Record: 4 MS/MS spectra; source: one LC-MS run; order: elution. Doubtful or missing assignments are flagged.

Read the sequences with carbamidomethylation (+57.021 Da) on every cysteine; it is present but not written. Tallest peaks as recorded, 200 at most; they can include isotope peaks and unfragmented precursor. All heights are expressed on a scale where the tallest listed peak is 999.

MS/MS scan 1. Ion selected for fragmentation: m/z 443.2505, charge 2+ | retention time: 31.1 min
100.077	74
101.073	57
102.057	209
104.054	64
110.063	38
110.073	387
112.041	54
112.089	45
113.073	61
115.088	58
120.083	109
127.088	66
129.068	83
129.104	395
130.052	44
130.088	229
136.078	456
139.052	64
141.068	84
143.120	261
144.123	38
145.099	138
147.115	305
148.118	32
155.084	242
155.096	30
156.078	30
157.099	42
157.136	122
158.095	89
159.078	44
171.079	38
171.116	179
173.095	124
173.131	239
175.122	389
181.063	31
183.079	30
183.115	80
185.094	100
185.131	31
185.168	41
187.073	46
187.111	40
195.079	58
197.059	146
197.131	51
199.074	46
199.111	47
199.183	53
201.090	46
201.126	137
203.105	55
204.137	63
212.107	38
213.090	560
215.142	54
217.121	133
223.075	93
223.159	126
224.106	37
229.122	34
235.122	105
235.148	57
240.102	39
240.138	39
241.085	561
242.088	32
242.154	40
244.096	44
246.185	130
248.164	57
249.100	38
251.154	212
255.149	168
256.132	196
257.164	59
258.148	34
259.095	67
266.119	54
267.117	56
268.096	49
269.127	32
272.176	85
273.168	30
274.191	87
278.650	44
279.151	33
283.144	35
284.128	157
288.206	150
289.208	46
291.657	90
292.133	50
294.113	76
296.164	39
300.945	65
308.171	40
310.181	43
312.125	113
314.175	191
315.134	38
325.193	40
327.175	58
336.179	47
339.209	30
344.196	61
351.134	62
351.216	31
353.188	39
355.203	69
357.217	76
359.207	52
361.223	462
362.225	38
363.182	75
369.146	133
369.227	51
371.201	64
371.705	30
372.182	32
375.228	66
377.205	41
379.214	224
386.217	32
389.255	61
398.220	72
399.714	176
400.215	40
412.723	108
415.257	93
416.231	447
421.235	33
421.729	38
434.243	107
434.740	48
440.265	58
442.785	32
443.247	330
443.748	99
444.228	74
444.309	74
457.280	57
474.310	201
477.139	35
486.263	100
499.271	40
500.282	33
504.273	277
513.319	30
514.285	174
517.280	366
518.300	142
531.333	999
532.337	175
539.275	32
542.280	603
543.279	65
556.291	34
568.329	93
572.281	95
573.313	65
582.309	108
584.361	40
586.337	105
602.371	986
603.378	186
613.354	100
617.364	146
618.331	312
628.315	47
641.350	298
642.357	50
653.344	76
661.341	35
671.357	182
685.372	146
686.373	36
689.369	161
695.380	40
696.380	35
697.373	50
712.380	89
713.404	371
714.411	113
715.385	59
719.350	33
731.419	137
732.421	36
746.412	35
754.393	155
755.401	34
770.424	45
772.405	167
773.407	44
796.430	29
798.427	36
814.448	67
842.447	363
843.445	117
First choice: ATE[Dehydrated]AGLSVR
Reliability: moderate
Other candidates: AT[Dehydrated]EAGLSVR (very weak)
Too few site-determining ions to place the modification firmly.
Interpreted peaks (first sequence):
* 112.089 = immonium R-NH3
* 145.099 = a2
* 155.084 = b2-H2O
* 158.095 = y1-NH3
* 173.095 = b2
* 175.122 = y1
* 240.102 = internal-E[Dehydrated]AG
* 240.138 = internal-GLS-H2O
* 242.154 = internal-AGL
* 256.132 = a3
* 257.164 = y2-NH3
* 258.148 = internal-GLS
* 266.119 = b3-H2O
* 274.191 = y2
* 284.128 = b3
* 344.196 = y3-NH3
* 353.188 = internal-E[Dehydrated]AGL
* 357.217 = internal-GLSV
* 361.223 = y3
* 362.225 = y3 isotope
* 434.243 = precursor-H2O++
* 434.740 = precursor-H2O++ isotope
* 443.247 = precursor++
* 443.748 = precursor++ isotope
* 457.280 = y4-NH3
* 474.310 = y4
* 513.319 = y5-H2O
* 531.333 = y5
* 532.337 = y5 isotope
* 584.361 = y6-H2O
* 602.371 = y6
* 603.378 = y6 isotope
* 713.404 = y7
* 714.411 = y7 isotope
* 814.448 = y8

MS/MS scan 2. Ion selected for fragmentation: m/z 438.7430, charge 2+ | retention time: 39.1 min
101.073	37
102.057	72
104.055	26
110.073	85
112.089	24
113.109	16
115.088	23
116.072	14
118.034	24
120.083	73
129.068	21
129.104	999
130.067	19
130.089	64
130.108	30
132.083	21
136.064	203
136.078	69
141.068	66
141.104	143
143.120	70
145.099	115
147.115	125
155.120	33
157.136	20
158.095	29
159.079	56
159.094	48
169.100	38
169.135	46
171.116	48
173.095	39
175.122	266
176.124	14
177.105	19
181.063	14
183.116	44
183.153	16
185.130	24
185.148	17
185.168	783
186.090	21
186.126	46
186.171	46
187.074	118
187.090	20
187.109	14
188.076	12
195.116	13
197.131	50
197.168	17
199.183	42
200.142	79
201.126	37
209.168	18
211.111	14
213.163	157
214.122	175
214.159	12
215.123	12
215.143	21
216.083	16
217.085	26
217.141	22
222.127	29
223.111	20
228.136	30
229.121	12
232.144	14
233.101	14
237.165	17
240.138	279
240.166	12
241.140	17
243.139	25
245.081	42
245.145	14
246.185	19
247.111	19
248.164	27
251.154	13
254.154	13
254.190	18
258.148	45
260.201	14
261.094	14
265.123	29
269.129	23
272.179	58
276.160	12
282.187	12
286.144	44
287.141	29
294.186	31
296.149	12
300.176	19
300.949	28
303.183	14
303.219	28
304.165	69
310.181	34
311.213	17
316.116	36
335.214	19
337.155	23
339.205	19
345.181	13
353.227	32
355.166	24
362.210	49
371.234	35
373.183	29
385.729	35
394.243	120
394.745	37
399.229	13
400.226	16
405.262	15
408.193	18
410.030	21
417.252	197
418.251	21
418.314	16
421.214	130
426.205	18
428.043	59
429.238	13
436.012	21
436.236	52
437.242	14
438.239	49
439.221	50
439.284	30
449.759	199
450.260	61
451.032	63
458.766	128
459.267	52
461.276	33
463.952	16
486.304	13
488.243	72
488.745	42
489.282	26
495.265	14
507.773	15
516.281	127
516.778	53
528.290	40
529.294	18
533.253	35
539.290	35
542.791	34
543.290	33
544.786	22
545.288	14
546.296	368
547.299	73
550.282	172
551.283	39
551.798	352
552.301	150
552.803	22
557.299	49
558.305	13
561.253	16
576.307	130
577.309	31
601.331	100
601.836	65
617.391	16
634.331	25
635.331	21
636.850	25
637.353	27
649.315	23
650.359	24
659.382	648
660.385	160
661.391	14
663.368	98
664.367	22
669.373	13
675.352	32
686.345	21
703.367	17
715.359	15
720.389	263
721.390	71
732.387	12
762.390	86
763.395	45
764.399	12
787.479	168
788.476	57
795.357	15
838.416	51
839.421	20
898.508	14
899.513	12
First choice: LWDVNTK via the M+1 peak
Reliability: strong
Elemental formula: C40H62N10O12
Bonds covered: 6 of 6
Interpreted peaks:
* 129.104 = y1-H2O
* 130.089 = y1-NH3
* 130.108 = y1-H2O isotope
* 147.115 = y1
* 159.094 = immonium W
* 248.164 = y2
* 272.179 = a2
* 300.176 = b2
* 345.181 = y3-NH3
* 362.210 = y3
* 373.183 = y6-NH3++
* 429.238 = precursor-H2O++
* 438.239 = precursor++
* 461.276 = y4
* 576.307 = y5
* 577.309 = y5 isotope
* 762.390 = y6
* 763.395 = y6 isotope
* 764.399 = y6 2nd isotope

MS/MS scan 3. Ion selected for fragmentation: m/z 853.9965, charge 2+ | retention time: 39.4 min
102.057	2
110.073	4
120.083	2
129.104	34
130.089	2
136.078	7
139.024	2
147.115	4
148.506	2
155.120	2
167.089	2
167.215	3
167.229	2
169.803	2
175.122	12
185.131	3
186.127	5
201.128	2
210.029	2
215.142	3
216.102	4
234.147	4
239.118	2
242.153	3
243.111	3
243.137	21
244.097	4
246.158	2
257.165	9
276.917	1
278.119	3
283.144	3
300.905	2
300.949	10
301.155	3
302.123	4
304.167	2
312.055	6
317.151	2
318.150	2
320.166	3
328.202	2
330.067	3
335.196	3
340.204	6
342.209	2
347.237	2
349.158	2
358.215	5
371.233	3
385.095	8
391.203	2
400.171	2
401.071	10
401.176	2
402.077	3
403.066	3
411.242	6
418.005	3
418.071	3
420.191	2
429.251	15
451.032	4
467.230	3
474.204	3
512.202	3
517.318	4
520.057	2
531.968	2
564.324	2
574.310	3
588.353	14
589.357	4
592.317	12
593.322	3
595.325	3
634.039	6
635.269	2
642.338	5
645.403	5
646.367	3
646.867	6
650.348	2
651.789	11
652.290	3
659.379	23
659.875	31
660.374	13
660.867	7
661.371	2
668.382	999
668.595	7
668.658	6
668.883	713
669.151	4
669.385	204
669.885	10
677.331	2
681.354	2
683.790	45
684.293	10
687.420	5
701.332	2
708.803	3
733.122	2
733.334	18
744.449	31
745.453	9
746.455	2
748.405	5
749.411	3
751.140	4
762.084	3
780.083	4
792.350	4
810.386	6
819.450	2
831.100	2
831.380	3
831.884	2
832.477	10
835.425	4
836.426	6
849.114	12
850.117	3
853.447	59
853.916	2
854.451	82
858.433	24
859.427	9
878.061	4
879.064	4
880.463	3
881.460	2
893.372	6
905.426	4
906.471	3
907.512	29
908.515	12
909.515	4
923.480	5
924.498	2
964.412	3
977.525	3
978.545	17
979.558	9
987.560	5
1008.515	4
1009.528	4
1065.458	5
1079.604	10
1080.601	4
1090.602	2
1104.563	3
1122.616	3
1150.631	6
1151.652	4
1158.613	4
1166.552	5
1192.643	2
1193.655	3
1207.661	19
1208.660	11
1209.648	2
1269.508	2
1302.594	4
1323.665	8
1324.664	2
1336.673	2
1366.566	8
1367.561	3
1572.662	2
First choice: KGATAYGVASALARITR via the M+1 peak
Reliability: moderate
Interpreted peaks:
* 136.078 = immonium Y
* 175.122 = y1
* 186.127 = b2
* 257.165 = b3
* 340.204 = b4-H2O
* 358.215 = b4
* 371.233 = y3-H2O
* 411.242 = b5-H2O
* 429.251 = b5
* 574.310 = b6-H2O
* 592.317 = b6
* 593.322 = b6 isotope
* 659.379 = b14++
* 659.875 = b14++ isotope
* 660.374 = b14++ 2nd isotope
* 748.405 = b8
* 749.411 = b8 isotope
* 819.450 = b9
* 906.471 = b10
* 1090.602 = b12

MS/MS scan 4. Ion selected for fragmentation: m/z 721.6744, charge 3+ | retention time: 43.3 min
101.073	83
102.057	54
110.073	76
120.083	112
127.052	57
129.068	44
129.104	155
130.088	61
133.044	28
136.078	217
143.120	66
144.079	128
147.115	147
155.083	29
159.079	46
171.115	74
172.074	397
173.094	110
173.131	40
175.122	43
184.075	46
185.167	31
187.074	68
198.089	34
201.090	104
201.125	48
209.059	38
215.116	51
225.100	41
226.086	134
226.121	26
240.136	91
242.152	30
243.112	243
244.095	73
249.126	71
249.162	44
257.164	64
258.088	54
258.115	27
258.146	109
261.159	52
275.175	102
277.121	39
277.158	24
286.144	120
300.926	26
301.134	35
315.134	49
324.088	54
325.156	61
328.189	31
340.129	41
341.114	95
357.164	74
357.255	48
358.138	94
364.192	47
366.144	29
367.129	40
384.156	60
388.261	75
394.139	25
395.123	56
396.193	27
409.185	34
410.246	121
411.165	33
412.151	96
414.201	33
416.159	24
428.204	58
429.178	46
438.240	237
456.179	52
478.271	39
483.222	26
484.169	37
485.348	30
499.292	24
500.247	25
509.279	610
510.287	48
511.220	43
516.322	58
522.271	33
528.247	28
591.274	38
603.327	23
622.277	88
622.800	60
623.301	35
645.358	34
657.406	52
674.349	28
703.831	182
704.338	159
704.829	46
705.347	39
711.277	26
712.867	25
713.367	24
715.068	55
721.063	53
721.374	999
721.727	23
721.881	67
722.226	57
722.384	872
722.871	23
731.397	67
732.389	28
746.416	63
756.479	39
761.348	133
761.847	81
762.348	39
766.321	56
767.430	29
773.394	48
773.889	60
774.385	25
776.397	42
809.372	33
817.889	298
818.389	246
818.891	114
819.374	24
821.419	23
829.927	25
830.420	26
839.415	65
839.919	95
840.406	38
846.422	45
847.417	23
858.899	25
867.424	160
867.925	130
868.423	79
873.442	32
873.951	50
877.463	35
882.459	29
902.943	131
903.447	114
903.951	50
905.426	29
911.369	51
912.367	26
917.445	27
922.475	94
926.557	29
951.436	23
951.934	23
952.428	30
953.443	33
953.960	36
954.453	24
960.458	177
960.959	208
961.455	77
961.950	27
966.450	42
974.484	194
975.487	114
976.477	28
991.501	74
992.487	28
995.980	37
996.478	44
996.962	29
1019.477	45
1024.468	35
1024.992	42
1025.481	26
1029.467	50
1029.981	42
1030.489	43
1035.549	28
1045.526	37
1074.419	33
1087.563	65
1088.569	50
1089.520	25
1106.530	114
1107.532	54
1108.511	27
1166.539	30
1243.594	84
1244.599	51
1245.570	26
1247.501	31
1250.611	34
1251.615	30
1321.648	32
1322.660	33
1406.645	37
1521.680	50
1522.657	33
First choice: NGADAVIDYHDNMTEQLQK via the M+1 peak
Reliability: very strong
Elemental formula: C90H140N26O34S
Bonds covered: 16 of 18
Interpreted peaks:
* 101.073 = immonium Q
* 102.057 = immonium E
* 110.073 = immonium H
* 129.068 = internal-GA
* 129.104 = y1-H2O
* 130.088 = y1-NH3
* 136.078 = immonium Y
* 143.120 = internal-AV-CO
* 144.079 = a2
* 147.115 = y1
* 159.079 = internal-AD-CO
* 171.115 = internal-AV
* 172.074 = b2
* 187.074 = internal-AD
* 215.116 = a3
* 225.100 = b3-H2O
* 226.086 = b3-NH3
* 242.152 = internal-QL
* 243.112 = b3
* 244.095 = internal-GAD
* 257.164 = y2-H2O
* 258.146 = y2-NH3
* 275.175 = y2
* 286.144 = internal-DAV
* 301.134 = internal-YH
* 315.134 = internal-GADA
* 328.189 = internal-VID
* 340.129 = b4-H2O
* 341.114 = b4-NH3
* 358.138 = b4
* 388.261 = y3
* 411.165 = b5-H2O
* 412.151 = b5-NH3
* 416.159 = internal-DYH
* 429.178 = b5
* 499.292 = y4-NH3
* 511.220 = b6-NH3
* 516.322 = y4
* 528.247 = b6
* 703.831 = y11++
* 704.338 = y11++ isotope
* 746.416 = y6
* 761.348 = y12++
* 761.847 = y12++ isotope
* 762.348 = y12++ 2nd isotope
* 809.372 = y13-NH3++
* 817.889 = y13++
* 818.389 = y13++ isotope
* 818.891 = y13++ 2nd isotope
* 867.424 = y14++
* 867.925 = y14++ isotope
* 868.423 = y14++ 2nd isotope
* 877.463 = y7
* 902.943 = y15++
* 903.447 = y15++ isotope
* 903.951 = y15++ 2nd isotope
* 960.458 = y16++
* 960.959 = y16++ isotope
* 961.455 = y16++ 2nd isotope
* 961.950 = y16++ 3rd isotope
* 974.484 = y8-NH3
* 975.487 = y8-NH3 isotope
* 991.501 = y8
* 995.980 = y17++
* 996.478 = y17++ isotope
* 1106.530 = y9
* 1107.532 = y9 isotope
* 1243.594 = y10
* 1244.599 = y10 isotope
* 1406.645 = y11
* 1521.680 = y12

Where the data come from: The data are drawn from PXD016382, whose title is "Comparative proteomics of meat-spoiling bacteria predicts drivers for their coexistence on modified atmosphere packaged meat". Conditions of this sample: material: bacterial cells; medium: meat simulation medium; time: exponential growth phase. Proteins were cut into peptides with trypsin. Instrument = Q Exactive HF-X; fragmentation = HCD.